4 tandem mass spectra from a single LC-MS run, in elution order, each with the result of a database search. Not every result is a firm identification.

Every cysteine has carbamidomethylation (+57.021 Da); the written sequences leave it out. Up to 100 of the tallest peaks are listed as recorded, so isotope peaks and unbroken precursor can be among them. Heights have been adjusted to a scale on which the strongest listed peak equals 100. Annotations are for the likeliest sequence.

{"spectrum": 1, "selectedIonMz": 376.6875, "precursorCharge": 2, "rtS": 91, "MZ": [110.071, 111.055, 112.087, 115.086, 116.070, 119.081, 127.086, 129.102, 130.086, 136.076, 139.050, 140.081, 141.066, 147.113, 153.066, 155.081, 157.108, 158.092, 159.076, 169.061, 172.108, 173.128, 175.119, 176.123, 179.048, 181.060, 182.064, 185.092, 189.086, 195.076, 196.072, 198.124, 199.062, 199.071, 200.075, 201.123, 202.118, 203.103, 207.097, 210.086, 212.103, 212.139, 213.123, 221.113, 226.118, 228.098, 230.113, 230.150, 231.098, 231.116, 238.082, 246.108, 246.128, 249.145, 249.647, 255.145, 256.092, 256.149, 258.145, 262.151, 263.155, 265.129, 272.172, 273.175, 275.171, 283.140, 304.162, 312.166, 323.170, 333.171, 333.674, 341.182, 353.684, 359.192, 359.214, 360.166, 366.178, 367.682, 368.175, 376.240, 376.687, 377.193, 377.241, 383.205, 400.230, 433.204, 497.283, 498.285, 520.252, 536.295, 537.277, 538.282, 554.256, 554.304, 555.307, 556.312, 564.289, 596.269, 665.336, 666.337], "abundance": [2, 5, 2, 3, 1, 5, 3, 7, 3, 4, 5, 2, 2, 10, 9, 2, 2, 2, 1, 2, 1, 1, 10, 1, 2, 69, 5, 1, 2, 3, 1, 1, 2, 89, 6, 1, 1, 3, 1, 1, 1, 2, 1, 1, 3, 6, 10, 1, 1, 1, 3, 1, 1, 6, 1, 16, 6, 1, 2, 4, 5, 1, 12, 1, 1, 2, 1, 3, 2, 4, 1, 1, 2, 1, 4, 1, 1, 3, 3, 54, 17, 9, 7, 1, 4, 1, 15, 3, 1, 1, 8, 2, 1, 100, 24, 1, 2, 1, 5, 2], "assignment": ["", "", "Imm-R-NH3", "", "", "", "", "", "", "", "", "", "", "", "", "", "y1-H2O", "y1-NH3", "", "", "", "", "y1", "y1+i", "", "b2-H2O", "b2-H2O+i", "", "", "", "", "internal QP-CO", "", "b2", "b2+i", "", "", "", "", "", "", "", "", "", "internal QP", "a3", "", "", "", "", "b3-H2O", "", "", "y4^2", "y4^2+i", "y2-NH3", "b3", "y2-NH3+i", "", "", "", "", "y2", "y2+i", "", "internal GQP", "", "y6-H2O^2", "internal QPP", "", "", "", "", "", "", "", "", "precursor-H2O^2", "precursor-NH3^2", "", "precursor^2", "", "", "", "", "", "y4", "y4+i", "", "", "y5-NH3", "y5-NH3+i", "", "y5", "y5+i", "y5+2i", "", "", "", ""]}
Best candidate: [Gln->pyro-Glu]-QSGQPPR
Chance of being right: 0.25
Other possibilities: [Gln->pyro-Glu]-QSGPQPR (0.10); anything else (0.65)
The order of two neighbouring residues is in doubt.
Precursor neutral mass: 751.360 Da

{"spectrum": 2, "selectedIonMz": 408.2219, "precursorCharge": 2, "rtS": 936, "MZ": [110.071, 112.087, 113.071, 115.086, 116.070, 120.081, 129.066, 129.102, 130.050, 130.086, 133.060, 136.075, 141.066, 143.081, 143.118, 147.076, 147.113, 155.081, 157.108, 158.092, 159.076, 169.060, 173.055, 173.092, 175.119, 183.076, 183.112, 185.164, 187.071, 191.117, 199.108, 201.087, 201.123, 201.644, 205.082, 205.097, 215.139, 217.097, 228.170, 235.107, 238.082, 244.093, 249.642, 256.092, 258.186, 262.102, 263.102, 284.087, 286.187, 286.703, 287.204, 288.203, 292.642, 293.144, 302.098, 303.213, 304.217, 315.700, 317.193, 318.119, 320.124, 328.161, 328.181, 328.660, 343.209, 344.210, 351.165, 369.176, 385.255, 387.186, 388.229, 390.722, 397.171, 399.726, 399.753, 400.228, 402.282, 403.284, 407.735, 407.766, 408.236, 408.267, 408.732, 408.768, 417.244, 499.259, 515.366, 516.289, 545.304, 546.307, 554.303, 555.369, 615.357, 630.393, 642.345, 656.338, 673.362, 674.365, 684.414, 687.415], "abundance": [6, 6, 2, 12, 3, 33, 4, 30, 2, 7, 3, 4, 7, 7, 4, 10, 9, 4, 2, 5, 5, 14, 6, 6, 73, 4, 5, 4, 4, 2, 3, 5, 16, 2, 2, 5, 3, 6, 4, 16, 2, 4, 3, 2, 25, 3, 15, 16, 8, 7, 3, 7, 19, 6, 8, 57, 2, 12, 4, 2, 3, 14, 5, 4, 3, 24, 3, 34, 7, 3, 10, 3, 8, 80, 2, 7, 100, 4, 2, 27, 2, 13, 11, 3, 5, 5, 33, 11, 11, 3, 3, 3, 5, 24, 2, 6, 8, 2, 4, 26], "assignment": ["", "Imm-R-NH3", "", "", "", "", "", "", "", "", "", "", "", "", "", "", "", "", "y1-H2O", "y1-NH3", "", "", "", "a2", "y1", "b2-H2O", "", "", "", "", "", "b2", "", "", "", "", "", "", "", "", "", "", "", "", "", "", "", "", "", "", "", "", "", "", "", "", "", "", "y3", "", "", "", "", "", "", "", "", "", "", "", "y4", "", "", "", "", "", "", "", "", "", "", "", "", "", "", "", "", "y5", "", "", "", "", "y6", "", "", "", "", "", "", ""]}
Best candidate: EAVQAAAR
Chance of being right: 0.70
Other possibilities: anything else (0.30)
Precursor neutral mass: 814.429 Da
Further peaks fit a co-eluting peptide: EGDIVKR, 2+, precursor 408.73. Ions: 187.071 b2 | 302.098 b3 | 303.213 y2 | 402.282 y3 | 515.366 y4 | 630.393 y5 | 642.345 b6 | 687.415 y6

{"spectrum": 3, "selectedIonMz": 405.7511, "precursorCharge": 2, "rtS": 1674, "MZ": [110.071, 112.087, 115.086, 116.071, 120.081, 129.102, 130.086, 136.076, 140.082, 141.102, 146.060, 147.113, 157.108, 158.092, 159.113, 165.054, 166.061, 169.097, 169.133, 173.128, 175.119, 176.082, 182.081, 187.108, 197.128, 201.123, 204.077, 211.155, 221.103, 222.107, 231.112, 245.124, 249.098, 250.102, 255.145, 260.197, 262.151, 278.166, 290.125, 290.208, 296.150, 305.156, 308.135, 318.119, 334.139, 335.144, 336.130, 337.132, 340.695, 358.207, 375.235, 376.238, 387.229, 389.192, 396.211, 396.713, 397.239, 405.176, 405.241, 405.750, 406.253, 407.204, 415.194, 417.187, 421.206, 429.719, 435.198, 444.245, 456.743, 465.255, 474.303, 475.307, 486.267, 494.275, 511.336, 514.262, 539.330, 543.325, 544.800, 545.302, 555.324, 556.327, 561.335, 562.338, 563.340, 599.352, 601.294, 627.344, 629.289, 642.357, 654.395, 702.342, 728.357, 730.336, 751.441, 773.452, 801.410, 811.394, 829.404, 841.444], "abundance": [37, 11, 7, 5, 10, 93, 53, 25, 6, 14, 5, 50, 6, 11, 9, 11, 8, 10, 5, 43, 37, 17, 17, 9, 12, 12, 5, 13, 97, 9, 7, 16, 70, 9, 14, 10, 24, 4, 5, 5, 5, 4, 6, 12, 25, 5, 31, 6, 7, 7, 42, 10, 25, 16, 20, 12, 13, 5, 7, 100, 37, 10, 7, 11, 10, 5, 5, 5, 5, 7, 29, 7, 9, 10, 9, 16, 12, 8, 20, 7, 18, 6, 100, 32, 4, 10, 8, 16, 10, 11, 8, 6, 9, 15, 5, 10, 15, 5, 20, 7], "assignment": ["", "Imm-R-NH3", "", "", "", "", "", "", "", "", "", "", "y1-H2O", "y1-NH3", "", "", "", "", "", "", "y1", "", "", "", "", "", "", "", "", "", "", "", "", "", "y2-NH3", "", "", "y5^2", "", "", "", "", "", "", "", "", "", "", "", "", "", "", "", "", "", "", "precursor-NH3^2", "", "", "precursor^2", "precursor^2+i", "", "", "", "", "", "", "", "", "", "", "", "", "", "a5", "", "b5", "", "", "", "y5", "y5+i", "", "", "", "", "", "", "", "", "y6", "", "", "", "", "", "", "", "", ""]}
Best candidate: RVPSVPR
Chance of being right: 0.30
Other possibilities: anything else (0.70)
Precursor neutral mass: 809.488 Da

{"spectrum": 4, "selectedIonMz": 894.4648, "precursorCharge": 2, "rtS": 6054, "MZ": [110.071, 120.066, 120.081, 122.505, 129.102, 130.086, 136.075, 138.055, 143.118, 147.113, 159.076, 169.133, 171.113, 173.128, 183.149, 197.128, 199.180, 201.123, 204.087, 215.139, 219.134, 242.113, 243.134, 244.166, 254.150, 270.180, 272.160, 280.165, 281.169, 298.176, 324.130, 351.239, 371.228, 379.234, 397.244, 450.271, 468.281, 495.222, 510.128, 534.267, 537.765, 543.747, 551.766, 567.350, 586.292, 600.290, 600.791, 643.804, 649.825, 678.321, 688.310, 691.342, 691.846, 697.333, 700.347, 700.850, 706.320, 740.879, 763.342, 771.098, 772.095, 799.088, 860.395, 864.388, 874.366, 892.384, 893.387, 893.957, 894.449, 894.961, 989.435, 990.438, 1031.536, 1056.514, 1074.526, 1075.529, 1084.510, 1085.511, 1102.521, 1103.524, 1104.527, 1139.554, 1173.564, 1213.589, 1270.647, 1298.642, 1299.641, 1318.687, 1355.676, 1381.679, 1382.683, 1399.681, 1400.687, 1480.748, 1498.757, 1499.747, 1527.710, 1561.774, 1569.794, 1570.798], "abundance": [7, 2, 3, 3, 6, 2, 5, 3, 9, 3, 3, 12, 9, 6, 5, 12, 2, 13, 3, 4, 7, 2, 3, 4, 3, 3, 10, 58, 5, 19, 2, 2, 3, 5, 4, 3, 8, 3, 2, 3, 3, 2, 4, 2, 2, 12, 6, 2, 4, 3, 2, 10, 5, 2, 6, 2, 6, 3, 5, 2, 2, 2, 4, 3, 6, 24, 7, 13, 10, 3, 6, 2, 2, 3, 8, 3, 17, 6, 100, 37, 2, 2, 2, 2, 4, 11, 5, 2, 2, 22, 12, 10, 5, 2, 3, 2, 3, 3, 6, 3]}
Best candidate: no reliable match
Precursor neutral mass: 1786.915 Da

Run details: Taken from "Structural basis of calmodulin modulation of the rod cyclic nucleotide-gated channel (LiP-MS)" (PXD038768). Derived from Bos taurus. Limited proteolysis coupled to mass spectrometry (LiP-MS) was used to map structural changes in the rod cyclic nucleotide-gated channel when it binds calmodulin, directly in native bovine rod outer segment membranes. Membrane suspensions were incubated with increasing amounts of calmodulin (0-3 ug) and briefly digested with proteinase K (LiP), or mock-treated with water as trypsin-only controls, in quadruplicates. Experimental condition: material: rod outer segment membranes. The peptides result from digestion with trypsin. Instrument: Orbitrap Exploris 480, HCD.